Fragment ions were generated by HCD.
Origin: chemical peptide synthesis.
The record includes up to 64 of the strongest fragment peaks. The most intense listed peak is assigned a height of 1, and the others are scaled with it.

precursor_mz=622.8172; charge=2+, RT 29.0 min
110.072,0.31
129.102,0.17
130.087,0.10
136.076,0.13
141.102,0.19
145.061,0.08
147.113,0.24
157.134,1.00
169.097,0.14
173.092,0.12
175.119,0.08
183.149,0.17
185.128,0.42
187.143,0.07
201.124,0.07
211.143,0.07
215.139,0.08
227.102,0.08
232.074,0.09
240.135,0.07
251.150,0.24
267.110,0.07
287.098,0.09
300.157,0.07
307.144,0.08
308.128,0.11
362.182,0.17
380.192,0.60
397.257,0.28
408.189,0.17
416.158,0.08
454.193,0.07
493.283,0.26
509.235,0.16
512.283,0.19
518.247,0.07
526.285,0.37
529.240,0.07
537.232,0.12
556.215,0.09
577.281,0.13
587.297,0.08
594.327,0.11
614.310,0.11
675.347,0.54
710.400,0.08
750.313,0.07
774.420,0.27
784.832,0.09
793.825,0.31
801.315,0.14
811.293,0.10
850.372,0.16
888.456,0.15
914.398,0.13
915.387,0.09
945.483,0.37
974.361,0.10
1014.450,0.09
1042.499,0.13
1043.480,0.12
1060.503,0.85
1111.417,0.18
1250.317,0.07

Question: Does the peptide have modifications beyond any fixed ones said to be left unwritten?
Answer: No.

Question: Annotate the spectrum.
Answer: 147.11 -> y1 +K, 397.26 -> y3 +HL, 512.28 -> y4 +D, 675.35 -> y5 +Y, 774.42 -> y6 +V, 888.46 -> y7 +N, 945.48 -> y8 +G, 1060.50 -> y9 +D, 587.30 -> y10(2+) +L, 185.13 -> b2 +AL, 300.16 -> b3 +D, 129.10 -> y1-18, 130.09 -> y1-17, 1042.50 -> y9-18, 1043.48 -> y9-17, 454.19 -> b5-17, 157.13 -> a2, 614.31 -> precursor-17(2+), 251.15 -> int(HL), 287.10 -> int(DGN), 416.16 -> int(YDH), 529.24 -> int(YDHL), 110.07 -> H immonium, 136.08 -> Y immonium

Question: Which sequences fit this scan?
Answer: ALDGNVYDHLK (99%)

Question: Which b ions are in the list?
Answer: b2 and b3.